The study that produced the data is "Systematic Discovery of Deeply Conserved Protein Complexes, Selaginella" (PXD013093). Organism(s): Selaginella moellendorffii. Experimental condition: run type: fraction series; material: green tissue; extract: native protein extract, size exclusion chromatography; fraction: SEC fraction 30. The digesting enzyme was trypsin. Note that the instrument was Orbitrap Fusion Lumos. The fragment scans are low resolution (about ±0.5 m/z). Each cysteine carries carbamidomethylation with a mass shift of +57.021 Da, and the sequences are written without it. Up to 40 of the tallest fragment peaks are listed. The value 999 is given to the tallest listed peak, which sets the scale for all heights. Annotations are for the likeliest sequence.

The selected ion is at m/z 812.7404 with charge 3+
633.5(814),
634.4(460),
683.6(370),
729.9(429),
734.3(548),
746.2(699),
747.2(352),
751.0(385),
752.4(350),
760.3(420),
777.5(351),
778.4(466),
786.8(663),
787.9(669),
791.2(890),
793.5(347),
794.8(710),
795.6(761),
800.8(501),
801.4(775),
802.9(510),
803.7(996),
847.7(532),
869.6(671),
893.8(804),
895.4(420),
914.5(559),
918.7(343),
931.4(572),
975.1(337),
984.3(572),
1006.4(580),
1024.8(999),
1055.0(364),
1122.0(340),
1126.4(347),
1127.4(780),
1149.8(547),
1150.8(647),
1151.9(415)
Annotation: [(633.5, "y(5)"), (914.5, "b(9)"), (847.7, "y(7)"), (760.3, "b(15)^2"), (1126.4, "y(21)^2"), (918.7, "y(8)")]
Peptide call: NAWSVAAITSAIMTTATIQDNEK (0.90)
Modifications: none | Molecular formula: C104H170N28O37S | Monoisotopic mass: 2435.2002 Da | Mass error: -0.4 ppm | Share of listed intensity explained: 14% | Bonds covered: 5 of 22 | Source protein: Peptidase S8/S53 domain-containing protein (SELMODRAFT_267609, D8RQM6) | Taxon: Selaginella moellendorffii | Neutral mass: 2435.199 Da | Residues whose order the peaks leave open: N1-A2, W3-T9, S10-T15, T17-I18, Q19-K23